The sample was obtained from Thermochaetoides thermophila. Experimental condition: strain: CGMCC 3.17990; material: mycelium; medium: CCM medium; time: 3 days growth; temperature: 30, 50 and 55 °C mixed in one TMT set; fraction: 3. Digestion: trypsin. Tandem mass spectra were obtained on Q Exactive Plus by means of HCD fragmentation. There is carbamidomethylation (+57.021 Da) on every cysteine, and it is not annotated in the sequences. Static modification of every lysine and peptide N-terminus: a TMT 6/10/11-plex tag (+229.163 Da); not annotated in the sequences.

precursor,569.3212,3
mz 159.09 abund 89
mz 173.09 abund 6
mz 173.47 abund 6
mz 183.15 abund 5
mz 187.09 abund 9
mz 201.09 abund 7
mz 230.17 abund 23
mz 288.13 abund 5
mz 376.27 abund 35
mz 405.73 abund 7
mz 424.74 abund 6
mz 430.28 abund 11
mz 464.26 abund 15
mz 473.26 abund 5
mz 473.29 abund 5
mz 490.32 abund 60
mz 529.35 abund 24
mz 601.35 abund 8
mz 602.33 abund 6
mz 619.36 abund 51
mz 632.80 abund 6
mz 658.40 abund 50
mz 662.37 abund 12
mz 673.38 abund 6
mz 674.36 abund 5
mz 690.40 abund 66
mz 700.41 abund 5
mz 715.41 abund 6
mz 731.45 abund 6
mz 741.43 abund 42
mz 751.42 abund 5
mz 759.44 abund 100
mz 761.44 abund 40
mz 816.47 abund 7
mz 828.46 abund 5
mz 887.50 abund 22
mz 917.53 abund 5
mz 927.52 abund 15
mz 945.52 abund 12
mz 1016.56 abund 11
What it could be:
1. SLVETWAAENK	99%
PTMs: only the fixed ones; Formula: C71[13C]8H126N16[15N]2O23; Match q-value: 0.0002; Residues the ladder does not order: S1-L2
Explained peaks: 159.09 is immonium W | 173.09 is int(AE-CO) | 201.09 is int(AE) | 230.17 is tag ion | 288.13 is int(TW) | 376.27 is y1 | 430.28 is b2 | 473.29 is y2-NH3 | 490.32 is y2 | 529.35 is b3 | 601.35 is y3-H2O | 602.33 is y3-NH3 | 619.36 is y3 | 658.40 is b4 | 673.38 is y4-NH3 | 690.40 is y4 | 731.45 is a5 | 741.43 is b5-H2O | 759.44 is b5 | 761.44 is y5 | 917.53 is a6 | 927.52 is b6-H2O | 945.52 is b6 | 1016.56 is b7